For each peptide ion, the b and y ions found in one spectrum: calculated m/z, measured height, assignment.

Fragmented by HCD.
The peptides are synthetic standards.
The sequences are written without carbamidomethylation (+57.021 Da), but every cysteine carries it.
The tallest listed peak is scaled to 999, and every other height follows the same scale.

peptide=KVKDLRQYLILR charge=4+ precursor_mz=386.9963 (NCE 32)
175.119(500) y1
201.147(10) y3++
228.171(50) b2
288.203(819) y2
370.742(70) b6++
401.287(999) y3
434.772(100) b7++
471.293(20) b4
481.301(20) y7++
514.371(80) y4
516.303(210) b8++
537.843(40) y8++
572.846(60) b9++
595.356(40) y9++
629.388(10) b10++
659.404(10) y10++
868.536(10) b7
1031.600(10) b8

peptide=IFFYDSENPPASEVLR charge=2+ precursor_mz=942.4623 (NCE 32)
175.119(60) y1
261.160(400) b2
288.203(30) y2
387.271(40) y3
408.228(130) b3
434.748(80) y8++
516.314(30) y4
603.346(60) y5
674.383(30) y6
686.318(20) b5
771.436(180) y7
868.489(999) y8
982.532(270) y9
1111.574(80) y10
1198.606(170) y11
1313.633(160) y12
1476.697(80) y13
1623.765(50) y14

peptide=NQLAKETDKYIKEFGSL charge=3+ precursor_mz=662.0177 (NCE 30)
132.102(386) y1
219.134(295) y2
243.109(999) b2
276.155(68) y3
356.193(318) b3
423.224(68) y4
427.230(91) b4
478.758(23) y8++
514.772(45) b9++
542.805(159) y9++
552.266(45) y5
596.304(114) b10++
650.843(68) y11++
652.846(68) b11++
680.361(272) y6
684.367(68) b6
715.364(91) y12++
716.893(45) b12++
779.412(204) y13++
781.415(91) b13++
785.415(45) b7
793.445(340) y7
814.930(522) y14++
854.949(68) b14++
871.472(931) y15++
883.460(114) b15++
900.442(136) b8
926.976(295) b16++
935.501(45) y16++
956.509(272) y8
1028.537(45) b9
1084.604(45) y9
1300.678(23) y11

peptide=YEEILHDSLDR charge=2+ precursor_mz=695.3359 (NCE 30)
175.119(420) y1
290.146(30) y2
293.113(619) b2
371.678(230) y6++
422.156(759) b3
428.220(120) y7++
484.762(130) y8++
490.262(350) y4
535.240(260) b4
549.283(260) y9++
605.289(480) y5
613.804(220) y10++
648.324(30) b5
742.348(999) y6
855.432(839) y7
900.410(60) b7
968.516(220) y8
1097.559(310) y9
1215.553(80) b10
1226.601(30) y10

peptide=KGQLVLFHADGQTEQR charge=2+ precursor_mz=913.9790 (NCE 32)
175.119(180) y1
186.124(60) b2
303.178(310) y2
314.182(130) b3
427.266(240) b4
432.220(20) y3
521.239(60) y9++
526.335(420) b5
533.268(60) y4
594.773(40) y10++
639.419(290) b6
651.315(60) y11++
661.326(20) y5
700.849(40) y12++
718.348(959) y6
757.392(60) y13++
762.894(20) b14++
786.487(270) b7
821.421(60) y14++
826.923(20) b15++
833.375(290) y7
849.932(230) y15++
904.412(619) y8
923.546(260) b8
994.583(110) b9
1041.471(999) y9
1109.610(220) b10
1166.632(20) b11
1188.539(949) y10
1294.690(20) b12
1301.623(919) y11
1395.738(20) b13
1400.692(340) y12
1513.776(130) y13
1524.781(70) b14
1652.839(30) b15
1698.856(20) y15

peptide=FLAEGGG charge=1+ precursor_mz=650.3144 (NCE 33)
133.061(270) y2
190.082(280) y3
261.160(999) b2
319.125(180) y4
332.197(470) b3
390.162(190) y5

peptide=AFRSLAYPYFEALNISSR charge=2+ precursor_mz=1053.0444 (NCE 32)
175.119(390) y1
219.113(70) b2
262.151(90) y2
349.183(120) y3
375.214(380) b3
462.246(120) b4
535.277(50) b9++
575.330(70) b5
576.310(80) y5
608.811(80) b10++
646.367(210) b6
648.833(40) y11++
673.332(120) b11++
689.394(60) y6
708.851(110) b12++
730.364(20) y12++
760.431(340) y7
765.393(40) b13++
765.883(20) y13++
809.430(529) b7
822.425(30) y14++
878.956(30) b15++
889.474(80) y8
906.483(20) b8
943.992(130) y16++
1017.526(50) y17++
1036.542(170) y9
1069.547(150) b9
1199.605(80) y10
1216.615(70) b10
1296.658(999) y11
1345.658(230) b11
1416.695(110) b12
1459.722(270) y12
1529.779(100) b13
1530.759(250) y13
1643.843(210) y14
1730.875(230) y15
1756.906(30) b15
1843.938(20) b16
1930.970(40) b17

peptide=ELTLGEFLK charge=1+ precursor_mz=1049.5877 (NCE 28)
147.113(120) y1
243.134(100) b2
260.197(110) y2
344.182(320) b3
407.265(809) y3
457.266(80) b4
514.287(150) b5
536.308(310) y4
593.329(999) y5
643.330(549) b6
706.413(470) y6
790.398(609) b7
807.461(569) y7
903.482(260) b8
920.545(150) y8